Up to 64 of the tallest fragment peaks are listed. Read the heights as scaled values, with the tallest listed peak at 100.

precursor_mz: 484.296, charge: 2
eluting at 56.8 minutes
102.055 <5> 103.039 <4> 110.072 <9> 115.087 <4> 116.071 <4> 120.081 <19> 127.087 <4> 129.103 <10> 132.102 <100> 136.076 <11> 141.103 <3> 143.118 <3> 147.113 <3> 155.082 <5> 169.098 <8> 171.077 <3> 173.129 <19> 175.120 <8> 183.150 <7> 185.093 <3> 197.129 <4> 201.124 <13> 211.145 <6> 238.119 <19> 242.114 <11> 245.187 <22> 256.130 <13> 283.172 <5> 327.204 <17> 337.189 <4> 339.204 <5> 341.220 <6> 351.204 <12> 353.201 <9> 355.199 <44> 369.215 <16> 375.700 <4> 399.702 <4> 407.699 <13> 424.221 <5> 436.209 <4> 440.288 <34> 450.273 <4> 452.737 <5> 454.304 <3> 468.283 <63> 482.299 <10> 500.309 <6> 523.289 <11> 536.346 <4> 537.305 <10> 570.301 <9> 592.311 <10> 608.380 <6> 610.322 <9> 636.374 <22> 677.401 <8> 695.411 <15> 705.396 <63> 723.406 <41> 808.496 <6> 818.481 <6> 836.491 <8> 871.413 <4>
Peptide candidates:
  LPSGLPASLL | firm
Elemental formula: C45H78N10O13
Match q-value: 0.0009
Order not shown by the fragments: L1-P2, S3-G4, P6-A7
Identified fragments: 132.102 (y1) | 141.103 (internal PA-CO) | 169.098 (internal PA) | 173.129 (internal SL-CO) | 183.150 (a2) | 185.093 (internal PS) | 201.124 (internal SL) | 211.145 (b2) | 238.119 (internal PAS-H2O) | 242.114 (internal PSG) | 245.187 (y2) | 256.130 (internal PAS) | 327.204 (a4) | 337.189 (b4-H2O) | 339.204 (internal GLPA) | 355.199 (b4) | 369.215 (internal LPAS) | 440.288 (a5) | 450.273 (b5-H2O) | 468.283 (b5) | 482.299 (y5-H2O) | 500.309 (y5) | 523.289 (internal PSGLPA) | 608.380 (a7) | 636.374 (b7) | 695.411 (a8) | 705.396 (b8-H2O) | 723.406 (b8) | 808.496 (a9) | 818.481 (b9-H2O) | 836.491 (b9)

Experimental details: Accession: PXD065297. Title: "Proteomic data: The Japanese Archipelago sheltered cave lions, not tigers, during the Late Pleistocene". Sample details: organism: Panthera tigris; material: bone; setting: modern museum specimen; extract: ammonium bicarbonate extraction, trypsin digestion. The protease used was trypsin. Instrument: Orbitrap Exploris 480; fragmentation: HCD.